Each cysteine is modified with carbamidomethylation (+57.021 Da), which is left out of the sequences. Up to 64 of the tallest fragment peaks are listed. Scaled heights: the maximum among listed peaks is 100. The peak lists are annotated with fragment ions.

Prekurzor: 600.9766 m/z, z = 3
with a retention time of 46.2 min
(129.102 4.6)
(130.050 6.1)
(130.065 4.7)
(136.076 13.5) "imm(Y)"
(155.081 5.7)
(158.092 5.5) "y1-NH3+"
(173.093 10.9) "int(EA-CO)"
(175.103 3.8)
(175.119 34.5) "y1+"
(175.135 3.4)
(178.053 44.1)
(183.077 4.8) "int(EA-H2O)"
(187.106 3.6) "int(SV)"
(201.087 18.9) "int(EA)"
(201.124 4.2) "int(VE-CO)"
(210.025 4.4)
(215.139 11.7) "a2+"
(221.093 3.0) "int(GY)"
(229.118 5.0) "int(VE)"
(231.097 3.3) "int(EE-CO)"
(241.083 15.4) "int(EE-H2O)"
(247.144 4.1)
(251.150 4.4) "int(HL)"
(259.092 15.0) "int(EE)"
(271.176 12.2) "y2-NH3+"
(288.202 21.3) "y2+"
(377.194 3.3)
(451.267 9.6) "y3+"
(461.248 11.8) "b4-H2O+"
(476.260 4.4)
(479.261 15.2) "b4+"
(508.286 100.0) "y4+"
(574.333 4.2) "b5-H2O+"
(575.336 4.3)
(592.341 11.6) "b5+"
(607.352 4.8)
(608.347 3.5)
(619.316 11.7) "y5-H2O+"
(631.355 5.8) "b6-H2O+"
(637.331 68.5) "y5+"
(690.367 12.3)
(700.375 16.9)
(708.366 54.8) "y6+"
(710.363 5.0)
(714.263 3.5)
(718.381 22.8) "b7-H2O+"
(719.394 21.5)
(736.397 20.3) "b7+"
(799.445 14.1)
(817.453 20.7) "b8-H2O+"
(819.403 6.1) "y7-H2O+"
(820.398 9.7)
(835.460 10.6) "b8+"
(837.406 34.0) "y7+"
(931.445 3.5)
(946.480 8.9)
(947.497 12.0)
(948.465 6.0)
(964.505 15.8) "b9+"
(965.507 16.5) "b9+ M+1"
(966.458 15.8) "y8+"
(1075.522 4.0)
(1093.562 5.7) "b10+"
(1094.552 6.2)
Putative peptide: ELVHLGSVEEAEGYLR
Confidence in the match: firm, 99%
Formula: C79H125N21O27
Theoretical neutral mass: 1799.9054 Da
Precursor mass error: +1.4 ppm
Share of listed intensity explained: 74%
Bonds covered: 11 of 15
Protein: Trehalose-phosphatase/glycoside hydrolase (RAM_44495, A0A9R0UDW9)
Protein's organism: Amycolatopsis mediterranei
Observed mass: 1799.908 Da
Residues whose order the peaks leave open: E1-H4, G6-S7

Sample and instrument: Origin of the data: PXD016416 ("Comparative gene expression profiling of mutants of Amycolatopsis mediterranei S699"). The sample comes from Amycolatopsis mediterranei S699. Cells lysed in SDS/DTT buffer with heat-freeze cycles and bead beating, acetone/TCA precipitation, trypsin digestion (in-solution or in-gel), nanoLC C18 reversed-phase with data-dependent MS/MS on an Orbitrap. Sample conditions: material: cells. Cleaved with trypsin. For these measurements the instrument was Q Exactive.